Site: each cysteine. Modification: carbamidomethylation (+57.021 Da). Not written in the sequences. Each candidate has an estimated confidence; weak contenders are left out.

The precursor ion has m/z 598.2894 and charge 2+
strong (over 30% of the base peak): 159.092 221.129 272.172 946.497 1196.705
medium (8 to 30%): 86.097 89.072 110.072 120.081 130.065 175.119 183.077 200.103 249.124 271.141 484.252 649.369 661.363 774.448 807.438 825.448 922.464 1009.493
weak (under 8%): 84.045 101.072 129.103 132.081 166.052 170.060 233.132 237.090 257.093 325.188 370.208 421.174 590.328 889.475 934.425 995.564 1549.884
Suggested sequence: WSDGTPITYR - 99%
PTMs: none
Mass error: -2.2 ppm
Intensity explained: 23%
Cleavages seen: 5 of 9
Protein match: Monoacyl phosphatidylinositol tetramannoside-binding protein LpqW (SRIMR7_23100, A0ABY3Z419)
Protein positions: 134-143
Species: Streptomyces rimosus
Neutral mass: 1194.564 Da
Fragment matches:
175.119  y1
649.369  y5
325.188  y5²⁺
807.438  y7
922.464  y8
1009.493  y9
86.097  imm L/I
159.092  imm W

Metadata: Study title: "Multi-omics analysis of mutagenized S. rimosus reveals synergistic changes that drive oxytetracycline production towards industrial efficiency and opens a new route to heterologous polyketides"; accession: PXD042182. Source species: Streptomyces rimosus subsp. rimosus. The sample: material: cells. Digestion protease: trypsin. Instrument | Q Exactive HF. These are deconvoluted peaks, so an ion of higher charge, the precursor included, can appear at its 1+ m/z.